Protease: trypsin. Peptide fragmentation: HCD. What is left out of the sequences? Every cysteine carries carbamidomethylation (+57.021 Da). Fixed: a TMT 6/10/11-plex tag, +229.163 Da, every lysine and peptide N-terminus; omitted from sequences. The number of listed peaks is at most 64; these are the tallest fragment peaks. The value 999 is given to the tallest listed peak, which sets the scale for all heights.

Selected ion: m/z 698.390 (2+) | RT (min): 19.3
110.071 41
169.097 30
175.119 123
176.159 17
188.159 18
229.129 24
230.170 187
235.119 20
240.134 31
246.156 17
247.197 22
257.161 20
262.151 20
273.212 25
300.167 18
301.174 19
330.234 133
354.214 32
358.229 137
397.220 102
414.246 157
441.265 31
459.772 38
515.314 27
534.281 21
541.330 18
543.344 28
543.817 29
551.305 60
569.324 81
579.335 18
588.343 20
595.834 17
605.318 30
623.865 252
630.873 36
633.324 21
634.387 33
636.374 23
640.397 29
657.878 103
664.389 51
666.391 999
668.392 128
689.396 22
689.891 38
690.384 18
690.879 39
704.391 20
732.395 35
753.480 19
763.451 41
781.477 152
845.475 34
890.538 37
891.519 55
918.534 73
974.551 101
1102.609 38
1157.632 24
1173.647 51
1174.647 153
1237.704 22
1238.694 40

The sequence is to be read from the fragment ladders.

For precursor m/z 698.390 and charge 2+: neutral mass 1394.765 Da.

Beginning at water plus a proton (19.018), read the y ions from the C-terminus:
y1 175.119: +156.101 = R
y2 246.156: +71.037 = A
y4 414.246: +168.090 = a mass that would fit A + P
y5 551.305: +137.059 = H
y6 664.389: +113.084 = L/I
y7 763.451: +99.062 = V
y8 891.519: +128.068 = Q
The whole peptide (MH+) lies 504.25 above the last y ion, matching a mass that would fit M(+15.99) + Q, after taking off the terminal +229.16

b ladder from the N-terminus, baseline proton = 1.007:
b1 358.229: +357.222 = Q with the terminal +229.16
b3 633.324: +275.095 = a mass that would fit M(+15.99) + Q
b4 732.395: +99.071 = V
b5 845.475: +113.080 = L/I

Given the precursor mass, the b ion at 358.229 and the y ion at 891.519 break bonds that are 147.03 apart: M(+15.99)

Sequence with mass gaps: QM[Oxidation]QVLH{168.090}AR. Any L could be I.

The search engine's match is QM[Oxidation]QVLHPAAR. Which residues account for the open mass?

168.090 = PA (calculated 168.090)
Calculated mass 1394.766 Da; observed 1394.765 Da.

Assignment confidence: 0.99
Assigned peaks: imm H at 110.071 | y1 at 175.119 | y2-NH3 at 229.129 | cleaved tag at 230.170 | int. PAA at 240.134 | y2 at 246.156 | y3-NH3 at 300.167 | a1 at 330.234 | b1 at 358.229 | y4-NH3 at 397.220 | y4 at 414.246 | b2-CH4SO at 441.265 | y5-NH3 at 534.281 | y5 at 551.305 | b3-CH4SO at 569.324 | b3 at 633.324 | y6 at 664.389 | precursor-CH4SO++ at 666.391 | b4-CH4SO at 668.392 | b4 at 732.395 | y7 at 763.451 | b5-CH4SO at 781.477 | b5 at 845.475 | y8 at 891.519 | b6-CH4SO at 918.534 | y9-CH4SO at 974.551